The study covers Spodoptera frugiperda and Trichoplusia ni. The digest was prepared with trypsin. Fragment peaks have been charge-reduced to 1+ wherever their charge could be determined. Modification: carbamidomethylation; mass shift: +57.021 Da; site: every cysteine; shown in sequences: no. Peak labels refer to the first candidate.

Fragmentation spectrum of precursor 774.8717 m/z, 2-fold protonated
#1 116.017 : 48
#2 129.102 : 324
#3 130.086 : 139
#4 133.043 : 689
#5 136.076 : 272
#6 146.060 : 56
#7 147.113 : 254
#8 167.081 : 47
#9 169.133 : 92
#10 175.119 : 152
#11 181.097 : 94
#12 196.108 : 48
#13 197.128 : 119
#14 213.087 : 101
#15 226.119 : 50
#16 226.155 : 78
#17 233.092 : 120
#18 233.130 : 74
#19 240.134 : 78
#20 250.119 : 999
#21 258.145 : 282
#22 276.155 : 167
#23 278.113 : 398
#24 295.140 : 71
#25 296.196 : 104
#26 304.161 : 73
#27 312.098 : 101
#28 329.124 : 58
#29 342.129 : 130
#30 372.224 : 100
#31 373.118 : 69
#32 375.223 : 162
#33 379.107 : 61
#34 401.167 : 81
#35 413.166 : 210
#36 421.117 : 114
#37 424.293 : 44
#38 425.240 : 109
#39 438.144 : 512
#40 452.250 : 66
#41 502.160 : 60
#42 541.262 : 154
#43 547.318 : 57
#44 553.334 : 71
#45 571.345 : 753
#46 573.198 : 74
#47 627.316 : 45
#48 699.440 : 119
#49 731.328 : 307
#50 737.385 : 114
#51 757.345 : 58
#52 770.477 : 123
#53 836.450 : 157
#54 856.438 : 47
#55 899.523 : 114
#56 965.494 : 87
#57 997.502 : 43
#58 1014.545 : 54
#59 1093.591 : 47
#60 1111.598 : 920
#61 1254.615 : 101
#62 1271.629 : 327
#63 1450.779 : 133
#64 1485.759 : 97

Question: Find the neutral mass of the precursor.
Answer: By the relation M = (m/z − 1.00728) × 2, M is 1547.729 Da.

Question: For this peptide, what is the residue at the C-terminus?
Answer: Lysine (K).

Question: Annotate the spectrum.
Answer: 129.102 [y1-H2O] | 130.086 [y1-NH3] | 133.043 [immonium C(cam)] | 136.076 [immonium Y] | 147.113 [y1] | 169.133 [int. PV-CO] | 197.128 [int. PV] | 213.087 [int. PD] | 226.155 [int. KP] | 250.119 [a2] | 258.145 [y2-H2O] | 276.155 [y2] | 278.113 [b2] | 296.196 [int. PVV] | 342.129 [int. PDE] | 373.118 [int. CPD] | 375.223 [y3] | 413.166 [int. PDEA] | 421.117 [b3-NH3] | 424.293 [int. KPVV] | 425.240 [int. PVVE] | 438.144 [b3] | 502.160 [int. CPDE] | 541.262 [int. PDEAK] | 553.334 [y5-H2O] | 571.345 [y5] | 627.316 [y11-H2O 2+] | 699.440 [y6] | 770.477 [y7] | 899.523 [y8] | 1014.545 [y9] | 1093.591 [y10-H2O] | 1111.598 [y10] | 1271.629 [y11]

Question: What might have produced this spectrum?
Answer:
1) NYCPDEAKPVVEK	0.99

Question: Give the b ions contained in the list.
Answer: b2 and b3.

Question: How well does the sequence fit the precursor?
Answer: Calculation gives m/z 774.8718, hence an error of -0.1 ppm.